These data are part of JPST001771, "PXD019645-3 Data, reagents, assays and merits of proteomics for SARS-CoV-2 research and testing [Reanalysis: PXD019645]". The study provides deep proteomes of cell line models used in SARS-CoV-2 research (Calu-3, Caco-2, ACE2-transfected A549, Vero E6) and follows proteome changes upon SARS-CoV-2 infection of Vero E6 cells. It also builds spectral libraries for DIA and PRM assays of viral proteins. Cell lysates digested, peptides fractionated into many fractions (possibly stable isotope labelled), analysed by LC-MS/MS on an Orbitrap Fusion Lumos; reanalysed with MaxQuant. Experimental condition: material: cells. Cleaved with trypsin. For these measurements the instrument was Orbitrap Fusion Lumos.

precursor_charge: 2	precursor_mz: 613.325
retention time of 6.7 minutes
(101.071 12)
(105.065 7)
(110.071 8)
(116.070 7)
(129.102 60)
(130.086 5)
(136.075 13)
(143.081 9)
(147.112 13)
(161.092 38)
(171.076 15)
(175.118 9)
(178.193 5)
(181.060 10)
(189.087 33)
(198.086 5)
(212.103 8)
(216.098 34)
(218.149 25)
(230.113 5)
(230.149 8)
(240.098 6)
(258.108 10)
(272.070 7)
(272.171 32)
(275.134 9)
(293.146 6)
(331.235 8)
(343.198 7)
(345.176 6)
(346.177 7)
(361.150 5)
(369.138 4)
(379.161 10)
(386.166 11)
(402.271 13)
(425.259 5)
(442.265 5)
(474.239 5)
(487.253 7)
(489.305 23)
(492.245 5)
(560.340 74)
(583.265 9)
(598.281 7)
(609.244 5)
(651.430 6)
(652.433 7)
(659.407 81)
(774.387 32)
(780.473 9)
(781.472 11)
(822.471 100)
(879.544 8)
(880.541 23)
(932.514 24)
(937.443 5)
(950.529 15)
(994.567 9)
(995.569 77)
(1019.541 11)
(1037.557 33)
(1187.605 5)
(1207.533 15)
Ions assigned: 147.11 is y1, 218.15 is y2, 331.24 is y3, 402.27 is y4, 489.31 is y5, 560.34 is y6, 659.41 is y7, 822.47 is y8, 950.53 is y9, 1037.56 is y10, 189.09 is b2, 129.10 is y1-H2O, 130.09 is y1-NH3, 932.51 is y9-H2O, 1019.54 is y10-H2O, 171.08 is b2-H2O, 258.11 is b3-H2O, 386.17 is b4-H2O, 161.09 is a2, 198.09 is internal SQ-H2O, 212.10 is internal ASA-H2O, 216.10 is internal SQ, 230.11 is internal ASA, 343.20 is internal ASAI, 361.15 is internal SQY-H2O, 379.16 is internal SQY, 101.07 is immonium Q, 136.08 is immonium Y
Leading candidate: TSSQYVASAIAK
Assignment confidence: high, 99%
Alternative assignments: nothing close
Molecular formula: C53H88N14O19